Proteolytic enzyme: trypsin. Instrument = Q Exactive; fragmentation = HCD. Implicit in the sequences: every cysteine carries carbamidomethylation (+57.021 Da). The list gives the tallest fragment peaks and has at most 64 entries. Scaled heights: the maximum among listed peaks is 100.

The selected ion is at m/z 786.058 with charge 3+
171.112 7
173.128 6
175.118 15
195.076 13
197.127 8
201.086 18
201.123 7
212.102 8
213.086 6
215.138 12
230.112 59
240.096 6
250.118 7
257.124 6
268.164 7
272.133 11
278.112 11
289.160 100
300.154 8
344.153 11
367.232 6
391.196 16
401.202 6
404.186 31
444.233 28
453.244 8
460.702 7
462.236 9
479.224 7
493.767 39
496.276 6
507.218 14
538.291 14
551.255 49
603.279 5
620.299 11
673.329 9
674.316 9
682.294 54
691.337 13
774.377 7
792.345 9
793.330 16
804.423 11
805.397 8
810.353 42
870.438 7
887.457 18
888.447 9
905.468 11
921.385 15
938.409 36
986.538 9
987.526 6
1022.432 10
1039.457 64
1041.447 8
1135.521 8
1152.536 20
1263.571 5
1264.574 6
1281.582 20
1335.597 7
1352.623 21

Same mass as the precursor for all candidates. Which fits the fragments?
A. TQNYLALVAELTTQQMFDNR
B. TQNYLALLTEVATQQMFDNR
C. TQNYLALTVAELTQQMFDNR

Option C: TQNYLALTVAELTQQMFDNR. The b and y ions that match come to 14 for A, 14 for B and 18 for C.

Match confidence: near certain
Peak identities:
mz,ion
175.118,y1
289.160,y2
404.186,y3
551.255,y4
682.294,y5
810.353,y6
938.409,y7
1039.457,y8
1152.536,y9
1281.582,y10
1352.623,y11
230.112,b2
344.153,b3
507.218,b4
620.299,b5
691.337,b6
804.423,b7
905.468,b8
272.133,y2-17
792.345,y6-18
793.330,y6-17
921.385,y7-17
460.702,y7-18^2
1022.432,y8-17
1135.521,y9-17
1263.571,y10-18
1335.597,y11-17
212.102,b2-18
213.086,b2-17
603.279,b5-17
673.329,b6-18
674.316,b6-17
887.457,b8-18
888.447,b8-17
479.224,a4
171.112,int VA
173.128,int TV-28
197.127,int LT-18
201.086,int AE
201.123,int TV
215.138,int LT
250.118,int NY-28
257.124,int QQ
278.112,int NY
300.154,int VAE
391.196,int NYL
401.202,int TVAE
1264.574,y10-18+i